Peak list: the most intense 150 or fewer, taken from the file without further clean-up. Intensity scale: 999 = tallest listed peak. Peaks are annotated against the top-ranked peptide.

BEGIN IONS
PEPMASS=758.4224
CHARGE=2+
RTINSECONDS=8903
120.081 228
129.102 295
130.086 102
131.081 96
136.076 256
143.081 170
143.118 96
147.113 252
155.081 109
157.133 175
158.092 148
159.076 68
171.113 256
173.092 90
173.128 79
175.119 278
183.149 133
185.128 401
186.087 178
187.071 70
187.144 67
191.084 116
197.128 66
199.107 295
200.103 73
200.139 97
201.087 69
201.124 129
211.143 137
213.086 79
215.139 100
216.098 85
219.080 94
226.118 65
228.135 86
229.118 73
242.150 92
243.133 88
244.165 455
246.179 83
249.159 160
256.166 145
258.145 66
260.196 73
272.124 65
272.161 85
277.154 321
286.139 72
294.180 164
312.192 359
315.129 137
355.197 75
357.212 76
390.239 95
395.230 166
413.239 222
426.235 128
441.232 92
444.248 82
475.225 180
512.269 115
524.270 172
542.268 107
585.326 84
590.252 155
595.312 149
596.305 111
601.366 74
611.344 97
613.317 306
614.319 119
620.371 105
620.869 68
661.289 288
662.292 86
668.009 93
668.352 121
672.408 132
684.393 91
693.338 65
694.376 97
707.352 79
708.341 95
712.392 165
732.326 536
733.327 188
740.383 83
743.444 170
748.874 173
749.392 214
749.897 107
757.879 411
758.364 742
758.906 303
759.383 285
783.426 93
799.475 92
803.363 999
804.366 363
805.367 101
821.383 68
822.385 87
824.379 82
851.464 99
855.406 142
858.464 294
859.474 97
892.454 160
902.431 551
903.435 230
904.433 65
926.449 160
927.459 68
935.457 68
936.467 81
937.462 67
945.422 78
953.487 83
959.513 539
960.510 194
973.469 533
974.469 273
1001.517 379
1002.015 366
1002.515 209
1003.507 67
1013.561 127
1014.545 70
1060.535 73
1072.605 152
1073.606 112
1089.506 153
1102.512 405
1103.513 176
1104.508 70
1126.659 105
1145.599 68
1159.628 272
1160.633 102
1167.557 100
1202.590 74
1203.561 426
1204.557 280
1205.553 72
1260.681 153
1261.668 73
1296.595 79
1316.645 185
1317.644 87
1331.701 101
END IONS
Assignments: [(959.51, "y9"), (185.13, "b2"), (129.10, "y1-H2O"), (858.46, "y8"), (1159.63, "y11"), (147.11, "y1"), (960.51, "y9 isotope"), (157.13, "a2"), (743.44, "y7"), (1260.68, "y12"), (1072.61, "y10"), (256.17, "b3"), (672.41, "y6"), (426.24, "b5-H2O"), (1073.61, "y10 isotope"), (130.09, "y1-NH3"), (1160.63, "y11 isotope"), (1331.70, "y13"), (859.47, "y8 isotope"), (246.18, "y2"), (444.25, "b5"), (357.21, "b4"), (601.37, "y5")]
Ranking: {"IAATSLTDAAQQVVK": "99%"}
Mods: none
Calculated mass: 1514.8304 Da
Explained intensity: 17%
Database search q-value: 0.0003
Peptide ends: one end was not made by the enzyme

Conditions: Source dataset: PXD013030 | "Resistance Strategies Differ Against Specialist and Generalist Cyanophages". Proteins were cut into peptides with trypsin. The instrument in this experiment was Q Exactive; ions were fragmented by HCD.